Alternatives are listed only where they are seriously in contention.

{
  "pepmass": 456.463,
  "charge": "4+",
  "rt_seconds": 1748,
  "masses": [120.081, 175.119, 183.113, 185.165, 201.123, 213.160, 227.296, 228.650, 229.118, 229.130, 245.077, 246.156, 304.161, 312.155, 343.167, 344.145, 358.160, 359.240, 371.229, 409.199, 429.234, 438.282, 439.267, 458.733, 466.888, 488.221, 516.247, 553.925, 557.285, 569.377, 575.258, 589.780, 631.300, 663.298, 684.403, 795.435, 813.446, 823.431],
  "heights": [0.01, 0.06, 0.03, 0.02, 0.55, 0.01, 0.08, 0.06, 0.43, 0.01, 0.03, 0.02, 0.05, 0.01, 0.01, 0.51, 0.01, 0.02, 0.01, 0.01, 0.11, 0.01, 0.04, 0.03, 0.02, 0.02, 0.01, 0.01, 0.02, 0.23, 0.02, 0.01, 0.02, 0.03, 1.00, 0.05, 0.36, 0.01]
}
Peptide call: VNFHM(ox)FDVGGQRDER [good]
PTMs: oxidation on M5
Formula: C77H115N25O25S
Share of listed intensity explained: 7%
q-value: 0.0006
Order taken from the database: N2-F3, G9-D13
Marked peaks:
175.119: y1
304.161: y2
409.199: y7^2
458.733: y8^2
516.247: y9^2
589.780: y10^2
663.298: y11^2
488.221: y12^3
575.258: y14^3
631.300: y11-CH4SO^2
120.081: immonium F
Likely also present: VEDIPLAR (2+), giving b2 229.118, y2 246.156, b3 344.145, y3 359.240, y5 569.377, y6 684.403, y7 813.446

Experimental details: The sample is from Homo sapiens. The proteins underwent trypsin digestion. The instrument in this experiment was Orbitrap Exploris 480; ions were fragmented by HCD.